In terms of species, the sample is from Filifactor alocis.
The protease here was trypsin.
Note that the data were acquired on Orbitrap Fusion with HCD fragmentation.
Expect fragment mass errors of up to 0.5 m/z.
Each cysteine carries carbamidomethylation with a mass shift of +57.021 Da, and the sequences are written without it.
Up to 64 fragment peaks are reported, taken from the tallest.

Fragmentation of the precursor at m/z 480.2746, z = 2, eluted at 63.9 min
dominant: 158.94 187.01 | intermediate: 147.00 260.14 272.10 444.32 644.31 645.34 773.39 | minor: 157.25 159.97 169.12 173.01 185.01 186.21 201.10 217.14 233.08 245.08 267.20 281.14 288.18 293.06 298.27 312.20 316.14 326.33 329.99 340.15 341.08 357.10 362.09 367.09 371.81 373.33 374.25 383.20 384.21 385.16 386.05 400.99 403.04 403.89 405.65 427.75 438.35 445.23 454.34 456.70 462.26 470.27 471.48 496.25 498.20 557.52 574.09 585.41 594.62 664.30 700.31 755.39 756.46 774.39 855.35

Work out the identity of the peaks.
147.00 → y(1) +K
260.14 → y(2) +L
373.33 → y(3) +L
444.32 → y(4) +A
557.52 → y(5) +I
644.31 → y(6) +S
773.39 → y(7) +E
187.01 → b(2) +DA
316.14 → b(3) +E
403.04 → b(4) +S
700.31 → b(7) +IAL
755.39 → y(7)-H2O
169.12 → b(2)-H2O
385.16 → b(4)-H2O
498.20 → b(5)-H2O
158.94 → a(2)
288.18 → a(3)
374.25 → y(3) 13C
445.23 → y(4) 13C
645.34 → y(6) 13C
774.39 → y(7) 13C

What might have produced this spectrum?
DAESIALLK
Match confidence: 99%
Next best: nothing close

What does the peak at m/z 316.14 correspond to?
m/z 316.14 is identified as b(3), representing the first 3 residues (DAE), charge 1+.

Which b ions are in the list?
b2, b3, b4 and b7.